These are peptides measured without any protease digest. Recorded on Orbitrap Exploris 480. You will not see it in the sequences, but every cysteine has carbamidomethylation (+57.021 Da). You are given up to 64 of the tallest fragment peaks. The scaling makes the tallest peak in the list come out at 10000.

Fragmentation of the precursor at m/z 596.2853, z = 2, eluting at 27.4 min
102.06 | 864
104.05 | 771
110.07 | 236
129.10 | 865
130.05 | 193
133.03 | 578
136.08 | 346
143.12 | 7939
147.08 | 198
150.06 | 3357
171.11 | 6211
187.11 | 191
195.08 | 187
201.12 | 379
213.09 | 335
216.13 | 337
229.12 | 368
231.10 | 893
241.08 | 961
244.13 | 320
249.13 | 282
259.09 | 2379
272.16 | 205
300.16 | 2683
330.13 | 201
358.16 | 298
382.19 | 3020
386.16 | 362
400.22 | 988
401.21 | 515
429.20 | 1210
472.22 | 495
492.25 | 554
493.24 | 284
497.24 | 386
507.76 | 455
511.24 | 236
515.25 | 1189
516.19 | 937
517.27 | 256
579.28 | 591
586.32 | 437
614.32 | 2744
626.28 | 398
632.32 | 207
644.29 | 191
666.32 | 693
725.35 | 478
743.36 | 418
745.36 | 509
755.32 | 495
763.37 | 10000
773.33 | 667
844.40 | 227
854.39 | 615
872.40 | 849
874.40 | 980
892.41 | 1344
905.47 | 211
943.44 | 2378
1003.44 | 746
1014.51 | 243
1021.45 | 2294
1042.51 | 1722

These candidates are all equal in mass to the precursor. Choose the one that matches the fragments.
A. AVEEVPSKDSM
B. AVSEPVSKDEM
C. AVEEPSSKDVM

AVEEPSSKDVM (C).

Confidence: firm
Ions assigned: 763.37: y7; 143.12: a2; 171.11: b2; 150.06: y1; 382.19: y7++; 614.32: int(PSSKDV); 300.16: b3; 259.09: int(EE); 943.44: b9; 1021.45: y9; 1042.51: b10; 892.41: y8; 429.20: b4; 515.25: int(PSSKD); 400.22: int(PSSK); 874.40: y8-H2O; 241.08: int(EE-H2O); 231.10: int(EE-CO); 102.06: imm. E; 104.05: imm. M; 1003.44: y9-H2O; 666.32: y6; 579.28: y5; 492.25: y4; 401.21: a4; 745.36: y7-H2O; 472.22: b9++; 201.12: int(VE-CO); 229.12: int(VE); 216.13: int(SK); 244.13: int(KD); 358.16: int(VEE); 249.13: y2; 1014.51: a10; 272.16: a3